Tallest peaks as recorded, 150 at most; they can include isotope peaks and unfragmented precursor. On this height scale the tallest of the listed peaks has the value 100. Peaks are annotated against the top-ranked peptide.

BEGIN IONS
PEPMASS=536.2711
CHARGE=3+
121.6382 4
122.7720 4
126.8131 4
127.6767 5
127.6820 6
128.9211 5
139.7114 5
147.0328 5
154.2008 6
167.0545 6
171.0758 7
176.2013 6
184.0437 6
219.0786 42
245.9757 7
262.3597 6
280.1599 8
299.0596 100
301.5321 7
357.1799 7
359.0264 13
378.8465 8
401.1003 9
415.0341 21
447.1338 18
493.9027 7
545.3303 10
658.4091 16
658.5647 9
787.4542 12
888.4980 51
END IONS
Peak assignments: 888.4980 [y8]; 219.0786 [a2]; 658.4091 [y6]; 787.4542 [y7]; 545.3303 [y5]
Possible sequences:
1) DMATNSVTELVEAVK	very likely
Molecular formula: C67H115N17O26S
Calculated monoisotopic mass: 1605.7920 Da
Error: -0.3 ppm
Explained intensity: 31%
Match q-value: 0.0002
Observed mass: 1605.791 Da

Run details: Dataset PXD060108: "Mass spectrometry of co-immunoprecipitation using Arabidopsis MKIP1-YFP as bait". The origin of the sample is Arabidopsis thaliana. Sample details: strain: Col-0; extract: anti-YFP co-immunoprecipitate. Enzyme: trypsin. MS instrument: Q Exactive. These are deconvoluted peaks, so an ion of higher charge, the precursor included, can appear at its 1+ m/z.